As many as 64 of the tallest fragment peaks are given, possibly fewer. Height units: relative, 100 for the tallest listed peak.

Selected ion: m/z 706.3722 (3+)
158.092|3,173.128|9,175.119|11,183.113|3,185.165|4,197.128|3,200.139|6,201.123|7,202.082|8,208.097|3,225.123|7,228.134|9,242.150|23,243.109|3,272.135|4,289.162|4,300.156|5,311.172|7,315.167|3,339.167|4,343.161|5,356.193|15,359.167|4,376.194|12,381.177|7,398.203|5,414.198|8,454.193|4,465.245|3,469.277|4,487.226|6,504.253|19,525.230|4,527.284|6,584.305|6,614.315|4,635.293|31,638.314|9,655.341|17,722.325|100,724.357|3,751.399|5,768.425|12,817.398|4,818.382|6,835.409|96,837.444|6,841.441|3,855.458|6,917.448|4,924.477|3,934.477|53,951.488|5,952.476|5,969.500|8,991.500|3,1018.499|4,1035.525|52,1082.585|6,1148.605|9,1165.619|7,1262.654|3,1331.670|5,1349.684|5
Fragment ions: y1 +R = 175.119; y2 +N = 289.162; y3 +S = 376.194; y4 +Q = 504.253; y5 +M = 635.293; y6 +S = 722.325; y7 +L = 835.409; y8 +V = 934.477; y9 +T = 1035.525; y10 +L = 1148.605; y11 +N = 1262.654; y12 +S = 1349.684; b2 +LQ = 242.150; b3 +N = 356.193; b4 +L = 469.277; b5 +D = 584.305; b6 +A = 655.341; b7 +L = 768.425; b8 +S = 855.458; b9 +N = 969.500; b10 +L = 1082.585; y1-17 = 158.092; y2-17 = 272.135; y3-17 = 359.167; y4-17 = 487.226; y7-18 = 817.398; y7-17 = 818.382; y8-17 = 917.448; y9-17 = 1018.499; y12-18 = 1331.670; b2-17 = 225.123; b3-17 = 339.167; b6-17 = 638.314; b7-17 = 751.399; b8-18 = 837.444; b9-18 = 951.488; b9-17 = 952.476; b11-18 = 1165.619; LS-28 internal = 173.128; LS-18 internal = 183.113; NL-28 internal = 200.139; LS internal = 201.123; SN internal = 202.082; NL internal = 228.134; QN internal = 243.109; LDA internal = 300.156; LSN internal = 315.167; NLD internal = 343.161; NLDA internal = 414.198
Potential peptides:
#1 LQNLDALSNLTVLSMQSNR - very strong, 99%
Precursor error: +0.1 ppm
Intensity explained: 91%
Backbone bonds with an ion: 17 of 18
Observed mass: 2116.095 Da

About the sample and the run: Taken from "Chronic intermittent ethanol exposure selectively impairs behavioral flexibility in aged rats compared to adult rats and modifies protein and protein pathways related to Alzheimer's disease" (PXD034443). The material is from Rattus norvegicus. Recorded for this sample: material: hippocampus; time: young adult (8 weeks old at start); tmt mix: ethanol gavage and water gavage rats; fraction: 6. Peptides were produced with trypsin as the protease. MS used: Q Exactive HF.